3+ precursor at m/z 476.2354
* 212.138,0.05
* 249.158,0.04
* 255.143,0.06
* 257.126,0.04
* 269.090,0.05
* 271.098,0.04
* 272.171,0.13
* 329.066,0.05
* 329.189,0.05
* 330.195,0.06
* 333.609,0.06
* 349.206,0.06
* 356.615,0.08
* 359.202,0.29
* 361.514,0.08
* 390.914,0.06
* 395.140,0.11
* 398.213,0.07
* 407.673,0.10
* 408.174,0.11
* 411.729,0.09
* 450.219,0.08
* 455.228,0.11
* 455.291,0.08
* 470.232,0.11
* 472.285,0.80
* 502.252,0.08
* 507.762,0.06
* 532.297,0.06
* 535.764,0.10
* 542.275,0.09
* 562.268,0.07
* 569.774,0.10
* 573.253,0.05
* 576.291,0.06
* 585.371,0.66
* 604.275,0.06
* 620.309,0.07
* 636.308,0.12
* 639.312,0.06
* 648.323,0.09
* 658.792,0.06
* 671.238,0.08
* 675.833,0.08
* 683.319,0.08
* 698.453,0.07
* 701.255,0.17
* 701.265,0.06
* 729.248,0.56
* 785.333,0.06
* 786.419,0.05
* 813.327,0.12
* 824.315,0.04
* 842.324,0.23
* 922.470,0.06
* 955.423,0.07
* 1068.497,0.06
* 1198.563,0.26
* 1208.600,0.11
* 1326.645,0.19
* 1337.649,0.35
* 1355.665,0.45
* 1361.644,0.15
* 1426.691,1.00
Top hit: ASGQAFELILSPR plus a calcium ion in place of two protons (+37.947 Da), site not determined - highly likely, 90%
Observed mass: 1425.684 Da
Annotation: y2 at 272.171, y3 at 359.202, y4 at 472.285, y5 at 585.371, y6 at 698.453, y9^2 at 542.275, y12 at 1355.665, b6 at 562.268, b7 at 729.248, b8 at 842.324, b9 at 955.423, b10 at 1068.497, y2-NH3 at 255.143, y12-H2O at 1337.649, b8-H2O at 824.315, a7 at 701.255, precursor-H2O^3 at 470.232, precursor at 1426.691

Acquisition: The origin of the sample is Mus musculus. Sample conditions: treatment: proximity-dependent biotinylation of Lima1 interactors; extract: anti-biotin antibody enrichment of biotinylated peptides. Proteolysis was carried out with trypsin. Analysis was carried out on timsTOF Pro. Where isotope peaks gave a fragment's charge, it was converted to its singly charged m/z.